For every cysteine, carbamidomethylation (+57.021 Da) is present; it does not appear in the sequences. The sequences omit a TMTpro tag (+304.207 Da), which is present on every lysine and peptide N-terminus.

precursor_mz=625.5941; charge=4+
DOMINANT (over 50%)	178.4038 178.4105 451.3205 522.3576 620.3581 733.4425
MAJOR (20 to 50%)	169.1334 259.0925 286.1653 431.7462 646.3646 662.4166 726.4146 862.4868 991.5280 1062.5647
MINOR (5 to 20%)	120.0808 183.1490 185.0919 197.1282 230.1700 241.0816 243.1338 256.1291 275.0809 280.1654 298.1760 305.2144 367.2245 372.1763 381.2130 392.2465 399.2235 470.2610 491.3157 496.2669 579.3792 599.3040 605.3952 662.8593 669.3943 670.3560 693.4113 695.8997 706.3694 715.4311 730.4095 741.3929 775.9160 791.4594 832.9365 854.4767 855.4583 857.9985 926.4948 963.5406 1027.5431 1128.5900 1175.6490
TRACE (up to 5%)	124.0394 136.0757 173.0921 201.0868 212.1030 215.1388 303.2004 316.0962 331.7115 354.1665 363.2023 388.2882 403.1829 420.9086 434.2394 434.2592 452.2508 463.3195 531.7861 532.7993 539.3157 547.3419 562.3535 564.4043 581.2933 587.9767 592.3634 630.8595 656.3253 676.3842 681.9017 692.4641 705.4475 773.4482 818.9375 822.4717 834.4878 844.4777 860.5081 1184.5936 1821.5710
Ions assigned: 451.3205 = y1 +K, 522.3576 = y2 +A, 669.3943 = y3 +M(+15.99), 726.4146 = y4 +G, 855.4583 = y5 +E, 926.4948 = y6 +A, 1027.5431 = y7 +T, 1128.5900 = y8 +T, 662.8593 = y10²⁺ +PV, 392.2465 = b1 +S, 491.3157 = b2 +V, 620.3581 = b3 +E, 733.4425 = b4 +L, 862.4868 = b5 +E, 991.5280 = b6 +E, 1062.5647 = b7 +A, 1175.6490 = b8 +L, 605.3952 = y3-CH4SO, 662.4166 = y4-CH4SO, 791.4594 = y5-CH4SO, 963.5406 = y7-CH4SO, 630.8595 = y10-CH4SO²⁺, 715.4311 = b4-H2O, 844.4777 = b5-H2O, 463.3195 = a2, 592.3634 = a3, 705.4475 = a4, 834.4878 = a5, 169.1334 = int(PV-CO), 173.0921 = int(TA), 197.1282 = int(PV), 201.0868 = int(EA), 215.1388 = int(EL-CO), 241.0816 = int(EE-H2O), 243.1338 = int(EL), 259.0925 = int(EE), 280.1654 = int(PVT-H2O), 298.1760 = int(PVT), 354.1665 = int(ELE-H2O), 372.1763 = int(ELE), 399.2235 = int(PVTT), 403.1829 = int(TTAE), 470.2610 = int(PVTTA), 599.3040 = int(PVTTAE), 305.2144 = cleaved tag
Suggested sequence: SVELEEALPVTTAEGM(+15.99)AK - secure
Modified residues: oxidation on M16
Chemical formula: C96[13C]14H185N21[15N]4O37S
Monoisotopic mass: 2498.3435 Da
Mass error: +1.5 ppm
Protein's organism: Homo sapiens
Order taken from the database: P9-V10
Likely also present: SFMALSQDIQK, 3+, precursor 626.02. Ions: 539.3157 = b2, 579.3792 = y2, 670.3560 = b3, 692.4641 = y3, 741.3929 = b4, 854.4767 = b5, 1184.5936 = b8

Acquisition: The sample under study is from Homo sapiens. The proteins had been digested by trypsin. Spectra were acquired by HCD fragmentation; the instrument was Orbitrap Fusion Lumos.